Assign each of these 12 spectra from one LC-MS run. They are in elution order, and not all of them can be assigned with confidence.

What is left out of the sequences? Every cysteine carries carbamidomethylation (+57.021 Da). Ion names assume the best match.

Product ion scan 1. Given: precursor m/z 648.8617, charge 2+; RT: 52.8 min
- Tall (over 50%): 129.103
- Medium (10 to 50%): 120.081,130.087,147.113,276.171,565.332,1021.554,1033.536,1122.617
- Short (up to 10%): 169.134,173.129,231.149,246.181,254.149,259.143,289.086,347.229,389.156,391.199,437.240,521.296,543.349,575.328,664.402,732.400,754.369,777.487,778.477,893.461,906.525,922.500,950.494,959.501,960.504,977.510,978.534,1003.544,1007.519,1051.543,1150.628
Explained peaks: none
Best candidate: none found
Observed mass: 1295.709 Da

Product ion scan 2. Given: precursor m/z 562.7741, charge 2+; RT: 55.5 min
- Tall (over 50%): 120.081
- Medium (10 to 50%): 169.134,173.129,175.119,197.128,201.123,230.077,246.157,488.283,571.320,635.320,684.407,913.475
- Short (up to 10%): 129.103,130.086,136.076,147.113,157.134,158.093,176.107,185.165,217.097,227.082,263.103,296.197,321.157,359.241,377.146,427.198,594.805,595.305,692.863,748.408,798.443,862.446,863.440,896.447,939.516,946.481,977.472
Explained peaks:
- Imm-F, 120.081
- y1-NH3, 158.093
- y1, 175.119
- int(N(+0.98)N), 230.077
- y2, 246.157
- b2, 263.103
- y3, 359.241
- b3, 377.146
- y4, 488.283
- y5-CH4SO, 571.320
- y5, 635.320
- y6-CH4SO, 684.407
- y6, 748.408
- y7-CH4SO, 798.443
- y7, 862.446
- y8-CH4SO, 913.475
- y8, 977.472
Best candidate: FN(+0.98)NLM(+15.99)EIAR (confident, 98%)
Theoretical neutral mass: 1123.5332 Da
Error: +0.4 ppm
Intensity explained: 62%
Observed mass: 1123.534 Da
Order not shown by the fragments: none

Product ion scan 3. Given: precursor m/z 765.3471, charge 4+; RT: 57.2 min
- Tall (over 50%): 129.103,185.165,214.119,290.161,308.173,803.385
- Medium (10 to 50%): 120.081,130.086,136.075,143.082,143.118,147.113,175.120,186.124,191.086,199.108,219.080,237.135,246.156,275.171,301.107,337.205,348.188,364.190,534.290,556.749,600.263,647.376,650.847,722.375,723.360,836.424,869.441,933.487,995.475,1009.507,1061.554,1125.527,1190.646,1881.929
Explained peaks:
- Imm-F, 120.081
- y1-H2O, 129.103
- y1-NH3, 130.086
- Imm-Y, 136.075
- a2, 143.118
- y1, 147.113
- y2, 275.171
- b3-H2O, 290.161
- b3, 308.173
- b9++, 556.749
- b10++, 600.263
- y7, 722.375
- y8, 869.441
- y11-NH3, 1125.527
Best candidate: GIHPEYYHDSVVKCACGN(+0.98)TFTTGSTQK (likely, 65%) / GIHPEYYHDSVVKCACGNTFTTGSTQK selected as M+1 (unlikely, 20%)
The extra dalton could be deamidation or an isotope peak.
Observed mass: 3057.359 Da

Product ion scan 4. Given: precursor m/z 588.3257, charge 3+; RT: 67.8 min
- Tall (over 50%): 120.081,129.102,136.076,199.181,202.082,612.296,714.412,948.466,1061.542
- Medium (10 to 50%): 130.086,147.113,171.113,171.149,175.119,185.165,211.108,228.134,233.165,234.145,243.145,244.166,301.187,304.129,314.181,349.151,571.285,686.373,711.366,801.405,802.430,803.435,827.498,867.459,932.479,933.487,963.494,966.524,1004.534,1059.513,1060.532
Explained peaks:
- y1-H2O, 129.102
- y1-NH3, 130.086
- Imm-Y, 136.076
- y1, 147.113
- a2, 199.181
- y2, 234.145
- y6, 612.296
- y7, 711.366
- y9, 867.459
- y10, 966.524
Best candidate: LIN(+0.98)NNKVVGVVGSYASK (unlikely, 30%) / LINNN(+0.98)KVVGVVGSYASK (unlikely, 30%) / LINN(+0.98)NKVVGVVGSYASK (unlikely, 25%)
The doubt is over which residue is modified.
Observed mass: 1761.955 Da

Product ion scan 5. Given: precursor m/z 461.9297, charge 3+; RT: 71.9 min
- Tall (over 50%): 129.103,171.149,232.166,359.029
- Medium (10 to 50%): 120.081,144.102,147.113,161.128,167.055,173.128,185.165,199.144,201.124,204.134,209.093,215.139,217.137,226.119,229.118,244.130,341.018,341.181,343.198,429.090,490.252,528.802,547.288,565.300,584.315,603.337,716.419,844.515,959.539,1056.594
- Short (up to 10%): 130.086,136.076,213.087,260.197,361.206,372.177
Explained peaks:
- y1-H2O, 129.103
- y1-NH3, 130.086
- y1, 147.113
- a2, 171.149
- b2, 199.144
- y2-NH3, 201.124
- int(PDK), 341.181
- y3-H2O, 343.198
- y3, 361.206
- y4, 490.252
- y9++, 528.802
- y10-H2O++, 584.315
- y5, 603.337
- y6, 716.419
- y7, 844.515
- y8, 959.539
- y9, 1056.594
Best candidate: VVEPDKLLEE(+14.02)AK (possible, 55%)
Observed mass: 1382.767 Da

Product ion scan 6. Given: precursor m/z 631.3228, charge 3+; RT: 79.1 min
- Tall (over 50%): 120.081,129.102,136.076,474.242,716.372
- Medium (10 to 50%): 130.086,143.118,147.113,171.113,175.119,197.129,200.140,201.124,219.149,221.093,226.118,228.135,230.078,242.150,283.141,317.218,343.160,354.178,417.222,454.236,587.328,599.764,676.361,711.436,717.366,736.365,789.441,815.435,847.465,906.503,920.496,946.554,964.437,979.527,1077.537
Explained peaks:
- Imm-Y, 136.076
- y1, 175.119
- int(LGG), 228.135
- b2, 230.078
- b3, 343.160
- y4, 417.222
- b4-NH3, 454.236
- y5, 474.242
- y6, 587.328
- y7, 716.372
- y8, 815.435
- b8, 964.437
- b9, 1077.537
Best candidate: N(+0.98)NLKTDYNLVELGGANR (possible, 60%) / NN(+0.98)LKTDYNLVELGGANR (possible, 40%)
The doubt is over which residue is modified.
Observed mass: 1890.947 Da

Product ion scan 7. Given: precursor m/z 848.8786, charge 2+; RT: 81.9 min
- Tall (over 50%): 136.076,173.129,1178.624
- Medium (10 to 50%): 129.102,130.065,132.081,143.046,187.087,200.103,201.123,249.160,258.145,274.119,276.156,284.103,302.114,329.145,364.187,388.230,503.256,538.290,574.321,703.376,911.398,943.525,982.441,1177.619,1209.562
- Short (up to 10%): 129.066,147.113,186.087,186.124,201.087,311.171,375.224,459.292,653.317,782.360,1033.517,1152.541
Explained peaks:
- y1-H2O, 129.102
- Imm-Y, 136.076
- y1, 147.113
- y2-H2O, 258.145
- a2, 274.119
- y2, 276.156
- b2-H2O, 284.103
- b2, 302.114
- y3, 375.224
- y4, 538.290
- y5, 653.317
- y6, 782.360
- y7, 911.398
- y8, 982.441
- y10, 1152.541
- y11, 1209.562
Best candidate: DWGQGGLAEEDYVEK selected as M+1 (confident, 99%)
Theoretical neutral mass: 1694.7424 Da
Intensity explained: 40%
Observed mass: 1695.743 Da (M+1 peak)
Order not shown by the fragments: D1-W2, G3-Q4, G6-L7

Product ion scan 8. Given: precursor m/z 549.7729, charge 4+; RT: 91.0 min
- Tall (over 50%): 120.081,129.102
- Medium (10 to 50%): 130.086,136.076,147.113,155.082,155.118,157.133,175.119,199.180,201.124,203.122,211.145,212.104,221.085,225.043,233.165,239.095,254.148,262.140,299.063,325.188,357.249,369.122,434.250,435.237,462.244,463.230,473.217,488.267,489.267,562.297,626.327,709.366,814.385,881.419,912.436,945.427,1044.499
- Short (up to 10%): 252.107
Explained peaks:
- Imm-F, 120.081
- y1-H2O, 129.102
- y1-NH3, 130.086
- y1, 147.113
- int(GP), 155.082
- b2-H2O, 212.104
- int(HN), 252.107
- int(PGV), 254.148
- y2, 262.140
- b3-H2O, 325.188
- b4-H2O, 462.244
- b4-NH3, 463.230
- y8++, 473.217
- y4, 489.267
- b5-NH3, 562.297
- y5, 626.327
- b6-NH3, 709.366
- y7, 814.385
- b8-NH3, 881.419
- y8, 945.427
- y9, 1044.499
Best candidate: QTLHVFN(+0.98)GPGVVMGMHNLDK selected as M+1 (probable, 90%)
Theoretical neutral mass: 2194.0663 Da
Intensity explained: 65%
Observed mass: 2195.062 Da (M+1 peak)
Order not shown by the fragments: Q1-V11, G14-M15, N17-L18

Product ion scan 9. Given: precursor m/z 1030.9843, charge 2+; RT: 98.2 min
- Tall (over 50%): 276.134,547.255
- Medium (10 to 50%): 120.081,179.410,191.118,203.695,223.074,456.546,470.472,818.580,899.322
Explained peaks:
- Imm-F, 120.081
- a2, 191.118
- y2, 223.074
- b3, 276.134
- y6, 547.255
Best candidate: AFGAPSGQAFGIMHAAPAGVGM(+15.99) (possible, 60%)
Observed mass: 2059.954 Da

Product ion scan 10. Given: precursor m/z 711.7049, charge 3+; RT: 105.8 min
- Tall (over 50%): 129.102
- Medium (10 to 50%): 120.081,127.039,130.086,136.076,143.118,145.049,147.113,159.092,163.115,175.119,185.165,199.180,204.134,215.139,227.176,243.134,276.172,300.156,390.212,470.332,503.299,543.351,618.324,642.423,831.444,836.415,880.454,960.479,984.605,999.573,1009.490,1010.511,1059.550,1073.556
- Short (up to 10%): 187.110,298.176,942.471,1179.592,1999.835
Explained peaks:
- Imm-F, 120.081
- y1-H2O, 129.102
- y1-NH3, 130.086
- y1, 147.113
- Imm-W, 159.092
- y2-NH3, 187.110
- y2, 204.134
- b2, 276.172
- y3, 390.212
- y4, 503.299
- y5, 618.324
- y7, 831.444
- b10-H2O, 942.471
- b10, 960.479
- b11, 1059.550
- y9, 1073.556
Best candidate: FKGVIEN(+0.98)GGGVIENVDIWGK selected as M+1 (probable, 90%)
Theoretical neutral mass: 2131.0950 Da
Intensity explained: 47%
Observed mass: 2132.093 Da (M+1 peak)
Order not shown by the fragments: F1-K2, G3-G10, I12-E13, N14-V15

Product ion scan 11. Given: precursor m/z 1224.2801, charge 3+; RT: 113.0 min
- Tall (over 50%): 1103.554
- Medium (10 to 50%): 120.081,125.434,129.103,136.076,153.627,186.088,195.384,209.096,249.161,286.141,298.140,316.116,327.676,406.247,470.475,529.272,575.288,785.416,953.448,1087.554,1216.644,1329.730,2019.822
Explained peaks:
- Imm-F, 120.081
- y1-H2O, 129.103
- Imm-Y, 136.076
- int(QG), 186.088
- a2, 249.161
- int(PEA), 298.140
- int(GEE), 316.116
- y5, 575.288
- y11, 1103.554
- y12, 1216.644
- y13, 1329.730
Best candidate: YIGEEAQITSDKDYIENSQGVILPGVGAFPEAMK selected as M+1 (possible, 55%)
Observed mass: 3669.818 Da (M+1 peak)

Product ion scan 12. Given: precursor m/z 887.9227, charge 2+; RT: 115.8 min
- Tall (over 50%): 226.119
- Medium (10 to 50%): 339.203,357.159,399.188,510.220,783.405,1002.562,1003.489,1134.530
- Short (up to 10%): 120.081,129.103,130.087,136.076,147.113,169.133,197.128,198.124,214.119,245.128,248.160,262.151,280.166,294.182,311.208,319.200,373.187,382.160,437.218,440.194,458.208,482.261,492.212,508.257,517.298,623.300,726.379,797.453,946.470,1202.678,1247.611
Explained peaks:
- Imm-F, 120.081
- y1-H2O, 129.103
- y1-NH3, 130.087
- y1, 147.113
- b2, 214.119
Best candidate: VNTMTAAWGGFGVMFGK selected as M+1 (unlikely, 25%)
Observed mass: 1773.831 Da (M+1 peak)

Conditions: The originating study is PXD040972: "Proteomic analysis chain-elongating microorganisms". Experimental condition: organism: Clostridium kluyveri-dominated enrichment culture; material: cell pellet; medium: mineral medium. The enzyme used for digestion was trypsin. MS2 spectra: HCD, acquired on Q Exactive.